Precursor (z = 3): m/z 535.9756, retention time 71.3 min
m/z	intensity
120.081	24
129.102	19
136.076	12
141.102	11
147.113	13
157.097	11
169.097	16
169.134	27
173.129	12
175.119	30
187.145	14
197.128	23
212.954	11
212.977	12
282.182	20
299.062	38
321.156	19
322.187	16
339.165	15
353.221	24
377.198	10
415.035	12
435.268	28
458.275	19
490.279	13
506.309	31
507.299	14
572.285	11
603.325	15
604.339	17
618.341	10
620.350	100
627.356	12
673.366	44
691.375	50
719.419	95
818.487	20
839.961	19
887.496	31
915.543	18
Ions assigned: immonium F at 120.081; a2+ at 141.102; b2+ at 169.097; int(PV-CO) at 169.134; y1+ at 175.119; int(PV) at 197.128; b3+ at 282.182; y2+ at 322.187; int(PPGS) at 339.165; b4+ at 353.221; y3+ at 435.268; y8++ at 458.275; y4+ at 506.309; y5-NH3+ at 603.325; b7+ at 604.339; y12-H2O++ at 618.341; y5+ at 620.350; y12++ at 627.356; b8-H2O+ at 673.366; b8+ at 691.375; y6+ at 719.419; y7+ at 818.487; b10+ at 887.496; y8+ at 915.543
Proposed sequence: APLAPPGSPVVNALFR - firm
Modified residues: none
Molecular formula: C75H120N20O19
Monoisotopic mass: 1604.9039 Da
Explained intensity: 74%
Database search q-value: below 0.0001
Protein match: Inositol-3-phosphate synthase 1 (ISYNA1, Q2NL29)
Residues: 466-481
Order not fixed by the main ion series: A1-P2, P5-G7

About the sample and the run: The sample was sourced from Bos taurus. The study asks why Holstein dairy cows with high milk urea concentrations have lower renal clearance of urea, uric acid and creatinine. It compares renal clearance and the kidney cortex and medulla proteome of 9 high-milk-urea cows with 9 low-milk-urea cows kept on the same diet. Conditions of this sample: strain: German Holstein; material: kidney cortex and medulla; medium: total mixed ration, 15% crude protein. Digestion was done with trypsin. Instrument = Q Exactive HF.